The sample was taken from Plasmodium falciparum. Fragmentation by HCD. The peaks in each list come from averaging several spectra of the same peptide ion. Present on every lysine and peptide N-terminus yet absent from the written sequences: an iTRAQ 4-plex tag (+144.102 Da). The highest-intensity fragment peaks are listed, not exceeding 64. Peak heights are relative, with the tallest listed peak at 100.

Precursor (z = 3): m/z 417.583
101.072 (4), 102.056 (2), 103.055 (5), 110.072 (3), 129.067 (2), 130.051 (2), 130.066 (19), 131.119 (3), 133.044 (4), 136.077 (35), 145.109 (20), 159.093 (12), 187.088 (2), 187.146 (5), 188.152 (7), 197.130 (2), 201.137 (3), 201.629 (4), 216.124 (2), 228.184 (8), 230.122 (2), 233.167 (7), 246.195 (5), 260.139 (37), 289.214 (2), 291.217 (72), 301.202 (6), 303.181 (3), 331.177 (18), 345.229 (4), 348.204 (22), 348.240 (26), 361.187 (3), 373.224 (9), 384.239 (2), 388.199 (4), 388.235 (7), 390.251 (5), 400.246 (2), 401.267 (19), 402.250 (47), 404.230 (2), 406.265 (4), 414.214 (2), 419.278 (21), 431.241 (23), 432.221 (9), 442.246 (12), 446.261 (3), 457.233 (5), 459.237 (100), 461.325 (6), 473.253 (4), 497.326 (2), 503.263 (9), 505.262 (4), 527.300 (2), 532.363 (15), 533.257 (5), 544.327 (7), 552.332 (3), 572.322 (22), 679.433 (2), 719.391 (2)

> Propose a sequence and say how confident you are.
  DAQIFIQK (confidence 99%)

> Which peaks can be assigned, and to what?
101.072 Imm-Q; 145.109 whole tag; 201.629 y2-NH3^2; 260.139 b1; 291.217 y1; 303.181 a2; 331.177 b2; 401.267 y2-H2O; 402.250 y2-NH3; 419.278 y2; 431.241 a3; 459.237 b3; 532.363 y3; 544.327 a4; 572.322 b4; 679.433 y4; 719.391 b5

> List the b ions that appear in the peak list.
b1, b2, b3, b4 and b5.

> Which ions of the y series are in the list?
y1, y2, y3 and y4.

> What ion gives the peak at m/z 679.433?
m/z 679.433 = y4; the last 4 residues (FIQK), charge 1+.